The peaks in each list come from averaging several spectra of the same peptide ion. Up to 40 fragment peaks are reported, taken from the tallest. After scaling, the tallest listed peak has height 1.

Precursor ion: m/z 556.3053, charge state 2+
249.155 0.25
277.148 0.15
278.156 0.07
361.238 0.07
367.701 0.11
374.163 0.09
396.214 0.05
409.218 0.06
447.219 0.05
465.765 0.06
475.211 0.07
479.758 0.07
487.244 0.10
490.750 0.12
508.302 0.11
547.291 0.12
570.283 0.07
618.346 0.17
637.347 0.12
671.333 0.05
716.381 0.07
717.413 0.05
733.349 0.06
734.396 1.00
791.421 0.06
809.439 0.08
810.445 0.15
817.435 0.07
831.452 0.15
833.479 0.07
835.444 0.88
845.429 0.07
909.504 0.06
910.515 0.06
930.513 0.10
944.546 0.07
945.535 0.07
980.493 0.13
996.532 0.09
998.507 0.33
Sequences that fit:
- IYTPEFLTK (99%)
Molecular formula: C54H82N10O15 | Theoretical neutral mass: 1110.5961 Da | Matched intensity: 71% | Bond coverage: 6 of 8
Peak identities:
  249.155 a2+
  277.148 b2+
  278.156 b2+ M+1
  361.238 y3+
  367.701 y6++
  374.163 int(PEF)
  409.218 y7-H2O++
  475.211 int(TPEF)
  487.244 int(PEFL)
  490.750 y8-H2O++
  508.302 y4+
  547.291 parent-H2O++
  637.347 y5+
  716.381 y6-H2O+
  733.349 b6-H2O+
  734.396 y6+
  817.435 y7-H2O+
  835.444 y7+
  980.493 y8-H2O+
  998.507 y8+

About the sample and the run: The biological material was derived from Zea mays. Precursor fragmentation: CID.